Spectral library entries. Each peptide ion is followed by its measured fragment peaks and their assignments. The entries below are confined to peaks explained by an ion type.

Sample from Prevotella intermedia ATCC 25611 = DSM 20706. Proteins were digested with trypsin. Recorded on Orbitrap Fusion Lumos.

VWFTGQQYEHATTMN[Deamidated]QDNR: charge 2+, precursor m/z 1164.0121
175.1181 102 y1
249.1236 107 FT internal
258.1603 297 a2
286.1548 476 b2
287.1347 126 TGQ internal
289.1617 947 y2
404.1886 206 y3
532.2480 999 y4
630.2455 148 y5-NH3
647.2739 497 y5
778.3110 133 y6
879.3629 190 y7
947.9093 212 y16++
980.4103 356 y8
1021.4376 217 y17++
1051.4465 468 y9
1155.5074 277 parent-NH3++
1188.5089 460 y10
1276.5696 110 b10
1317.5522 249 y11
1480.6090 263 y12
1608.6542 179 y13
1793.7418 145 y15
Confidence: fairly high, 95%